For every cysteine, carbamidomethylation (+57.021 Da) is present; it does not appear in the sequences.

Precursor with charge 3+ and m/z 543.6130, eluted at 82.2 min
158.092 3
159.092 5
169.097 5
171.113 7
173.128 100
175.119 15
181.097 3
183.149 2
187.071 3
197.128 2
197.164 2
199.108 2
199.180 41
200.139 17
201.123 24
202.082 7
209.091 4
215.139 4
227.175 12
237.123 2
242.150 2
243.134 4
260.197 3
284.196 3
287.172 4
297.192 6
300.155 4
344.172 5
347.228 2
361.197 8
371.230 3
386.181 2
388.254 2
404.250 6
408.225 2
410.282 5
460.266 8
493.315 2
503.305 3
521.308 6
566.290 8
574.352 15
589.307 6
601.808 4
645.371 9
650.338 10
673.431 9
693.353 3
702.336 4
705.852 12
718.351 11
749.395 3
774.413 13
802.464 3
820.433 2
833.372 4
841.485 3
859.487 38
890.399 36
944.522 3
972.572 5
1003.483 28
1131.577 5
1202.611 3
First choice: SIEPAKLGDEEVWR
Match probability: 99%
Runners-up: n/a
Theoretical neutral mass: 1627.8206 Da
Explained intensity: 58%
Bonds covered: 12 of 13
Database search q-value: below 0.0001
Organism: Ruegeria pomeroyi
Measured neutral mass: 1627.817 Da
Annotated peaks: y1 = 175.119, y2 = 361.197, y3 = 460.266, y4 = 589.307, y5 = 718.351, y6 = 833.372, y7 = 890.399, y8 = 1003.483, y9 = 1131.577, y9++ = 566.290, y10 = 1202.611, y10++ = 601.808, y11++ = 650.338, b2 = 201.123, y1-NH3 = 158.092, y2-NH3 = 344.172, y12-H2O++ = 705.852, a2 = 173.128, internal-PA = 169.097, internal-LG = 171.113, internal-AK = 200.139, internal-IE-CO = 215.139, internal-IE = 243.134, internal-PAK = 297.192, Imm-W = 159.092
Apparently also in the isolation window: LLGEVGLGTVK, charge 2, m/z 543.33; its peaks: b2 = 227.175, b3 = 284.196, y3 = 347.228, y4 = 404.250, y6 = 574.352, y8 = 802.464, y9 = 859.487, y10 = 972.572

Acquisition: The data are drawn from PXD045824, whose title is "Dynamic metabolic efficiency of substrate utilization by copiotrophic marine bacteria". Organisms in this study: Alteromonas macleodii and Ruegeria pomeroyi DSS-3. Experimental condition: strain: DSS-3; material: cells; medium: acetate. The proteins underwent trypsin digestion. Measurements were performed with Orbitrap Fusion as the instrument.